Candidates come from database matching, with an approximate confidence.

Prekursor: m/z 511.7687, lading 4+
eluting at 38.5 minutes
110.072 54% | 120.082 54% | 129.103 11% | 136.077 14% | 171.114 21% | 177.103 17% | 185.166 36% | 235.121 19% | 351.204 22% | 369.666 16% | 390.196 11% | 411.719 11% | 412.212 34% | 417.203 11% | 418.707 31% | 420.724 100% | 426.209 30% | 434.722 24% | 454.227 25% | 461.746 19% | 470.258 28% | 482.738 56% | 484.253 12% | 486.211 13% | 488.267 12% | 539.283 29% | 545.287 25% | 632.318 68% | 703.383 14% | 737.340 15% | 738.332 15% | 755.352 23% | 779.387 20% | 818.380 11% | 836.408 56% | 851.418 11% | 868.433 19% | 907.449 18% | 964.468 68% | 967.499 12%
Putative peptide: HPKYDNIVIGAGFSGHGFK
Confidence in the match: 0.99
Modified residues: none | Intensity explained: 73% | Backbone bonds with an ion: 12 of 18 | Precursor neutral mass: 2043.046 Da
Peak identities:
110.072 imm(H)
120.082 imm(F)
129.103 y1-H2O
136.077 imm(Y)
171.114 internal-IG
235.121 b2
351.204 y3
369.666 b6-NH3^2
390.196 y7^2
418.707 y8^2
426.209 b7-NH3^2
434.722 b7^2
454.227 y9^2
482.738 y10^2
484.253 b8^2
488.267 y4
539.283 y11^2
545.287 y5
632.318 y6
737.340 b6-H2O
738.332 b6-NH3
755.352 b6
779.387 y7
836.408 y8
851.418 b7-NH3
868.433 b7
907.449 y9
964.468 y10
967.499 b8

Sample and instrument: Derived from Homo sapiens. The protein sample was treated with trypsin for digestion. For these spectra the fragmentation method was HCD.